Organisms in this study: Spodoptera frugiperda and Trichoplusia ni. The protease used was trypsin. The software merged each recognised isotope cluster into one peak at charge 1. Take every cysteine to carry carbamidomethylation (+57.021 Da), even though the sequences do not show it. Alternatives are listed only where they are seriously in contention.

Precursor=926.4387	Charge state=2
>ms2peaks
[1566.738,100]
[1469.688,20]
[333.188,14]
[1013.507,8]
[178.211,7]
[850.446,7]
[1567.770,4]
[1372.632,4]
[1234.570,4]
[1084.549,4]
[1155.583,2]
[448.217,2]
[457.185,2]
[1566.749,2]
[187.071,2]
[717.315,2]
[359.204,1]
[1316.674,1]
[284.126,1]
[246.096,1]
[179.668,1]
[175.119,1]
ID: GEVPPGCAAYGFVVDGTR, probability 0.99
Explained intensity: 87% | Cleavages seen: 11 of 17 | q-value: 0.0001
Marked peaks: 175.119 is y1 | 187.071 is b2 | 333.188 is y3 | 448.217 is y4 | 457.185 is internal-PGCAA | 850.446 is y8 | 1013.507 is y9 | 1084.549 is y10 | 1155.583 is y11 | 1372.632 is y13 | 1469.688 is y14 | 1566.738 is y15